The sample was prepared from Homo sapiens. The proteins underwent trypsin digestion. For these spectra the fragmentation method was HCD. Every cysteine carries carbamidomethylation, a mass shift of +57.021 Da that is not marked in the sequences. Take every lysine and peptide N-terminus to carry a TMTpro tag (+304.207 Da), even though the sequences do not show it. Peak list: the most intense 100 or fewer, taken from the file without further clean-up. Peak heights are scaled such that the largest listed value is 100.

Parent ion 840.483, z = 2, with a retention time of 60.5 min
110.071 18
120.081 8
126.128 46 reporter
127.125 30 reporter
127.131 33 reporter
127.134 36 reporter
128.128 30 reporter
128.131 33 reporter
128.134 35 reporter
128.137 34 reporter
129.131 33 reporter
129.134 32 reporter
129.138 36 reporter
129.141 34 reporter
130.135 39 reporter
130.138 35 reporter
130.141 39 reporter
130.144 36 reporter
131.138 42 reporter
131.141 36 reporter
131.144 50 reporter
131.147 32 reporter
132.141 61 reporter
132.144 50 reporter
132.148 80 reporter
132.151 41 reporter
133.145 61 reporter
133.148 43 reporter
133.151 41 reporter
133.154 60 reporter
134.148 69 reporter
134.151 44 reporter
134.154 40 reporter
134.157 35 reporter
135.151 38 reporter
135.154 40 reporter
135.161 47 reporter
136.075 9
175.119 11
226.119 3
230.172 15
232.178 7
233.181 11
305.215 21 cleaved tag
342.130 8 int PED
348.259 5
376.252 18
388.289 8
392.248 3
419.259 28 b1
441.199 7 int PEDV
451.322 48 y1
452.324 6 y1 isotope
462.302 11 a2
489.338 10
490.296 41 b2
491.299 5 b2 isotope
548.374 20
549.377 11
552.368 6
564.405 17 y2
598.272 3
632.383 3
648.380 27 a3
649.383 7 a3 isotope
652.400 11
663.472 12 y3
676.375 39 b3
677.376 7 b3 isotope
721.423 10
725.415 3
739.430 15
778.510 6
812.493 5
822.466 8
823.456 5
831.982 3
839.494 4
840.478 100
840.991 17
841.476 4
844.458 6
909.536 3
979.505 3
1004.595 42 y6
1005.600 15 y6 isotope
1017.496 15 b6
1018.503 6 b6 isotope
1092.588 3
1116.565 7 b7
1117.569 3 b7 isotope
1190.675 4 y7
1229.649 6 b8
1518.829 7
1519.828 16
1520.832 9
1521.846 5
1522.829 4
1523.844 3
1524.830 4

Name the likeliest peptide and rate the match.
NAWPEDVIK, very high

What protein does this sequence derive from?
NADP-dependent malic enzyme (ME1, P48163), residues 138 to 146.

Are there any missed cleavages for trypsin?
Count: 0.

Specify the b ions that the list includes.
b1, b2, b3, b6, b7 and b8.

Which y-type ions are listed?
y1, y2, y3, y6 and y7.